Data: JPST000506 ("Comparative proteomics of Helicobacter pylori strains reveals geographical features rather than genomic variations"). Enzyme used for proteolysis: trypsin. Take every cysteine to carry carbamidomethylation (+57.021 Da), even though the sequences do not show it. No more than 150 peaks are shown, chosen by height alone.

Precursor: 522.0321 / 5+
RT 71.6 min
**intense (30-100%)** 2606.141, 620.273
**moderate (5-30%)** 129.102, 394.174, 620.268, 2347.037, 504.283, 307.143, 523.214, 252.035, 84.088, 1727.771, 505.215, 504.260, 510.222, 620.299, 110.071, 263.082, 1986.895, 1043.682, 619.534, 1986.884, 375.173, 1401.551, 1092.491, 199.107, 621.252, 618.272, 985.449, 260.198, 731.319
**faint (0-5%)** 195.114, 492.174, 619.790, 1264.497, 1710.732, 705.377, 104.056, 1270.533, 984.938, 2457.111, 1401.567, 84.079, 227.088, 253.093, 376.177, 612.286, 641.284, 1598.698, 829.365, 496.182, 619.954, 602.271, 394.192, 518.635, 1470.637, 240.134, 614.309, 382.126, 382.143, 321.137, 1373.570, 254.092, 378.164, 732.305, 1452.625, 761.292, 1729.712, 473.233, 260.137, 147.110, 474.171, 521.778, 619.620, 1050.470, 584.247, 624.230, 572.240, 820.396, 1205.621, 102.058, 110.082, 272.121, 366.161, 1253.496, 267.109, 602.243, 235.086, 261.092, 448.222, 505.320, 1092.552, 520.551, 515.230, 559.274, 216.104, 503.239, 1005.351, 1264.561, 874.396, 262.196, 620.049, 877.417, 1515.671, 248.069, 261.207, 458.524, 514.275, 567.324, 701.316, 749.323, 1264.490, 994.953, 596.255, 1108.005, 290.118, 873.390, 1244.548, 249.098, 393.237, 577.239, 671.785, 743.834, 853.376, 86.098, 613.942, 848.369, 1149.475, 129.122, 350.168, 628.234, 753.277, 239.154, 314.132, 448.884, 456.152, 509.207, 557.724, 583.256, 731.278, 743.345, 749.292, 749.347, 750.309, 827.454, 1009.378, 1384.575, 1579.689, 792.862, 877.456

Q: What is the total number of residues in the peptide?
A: A total of 21 residues.

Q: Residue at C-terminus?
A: K, lysine.

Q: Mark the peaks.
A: 147.11 y1 +K, 307.14 y2 +C, 394.17 y3 +S, 620.27 y5 +PE, 749.32 y6 +E, 877.42 y7 +K, 503.24 y8++ +Q, 1092.49 y9 +S, 448.22 y11+++ +HL, 2347.04 y19, 375.17 b3 +MKD, 641.28 b5 +EH, 321.14 b5++, 378.16 b6++ +N, 1149.48 b9 +QEH, 1264.50 b10 +D, 1401.57 b11 +H, 1729.71 b14 +LSQ, 1986.88 b16 +KE, 129.10 y1-H2O, 290.12 y2-NH3, 505.22 y4-H2O, 602.27 y5-H2O, 731.32 y6-H2O, 366.16 y6-H2O++, 853.38 y14-H2O++, 2457.11 y20-H2O, 624.23 b10-NH3++, 984.94 b16-H2O++, 1373.57 a11, 518.64 p-NH3^5, 2606.14 p, 474.17 int PESC, 496.18 int DEHN, 86.10 imm L/I, 104.06 imm M, 110.07 imm H, 985.45 b16-H2O++ isotope

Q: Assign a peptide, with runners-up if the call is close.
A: MKDEHNQEHDHLSQKEPESCK (prob. 99%)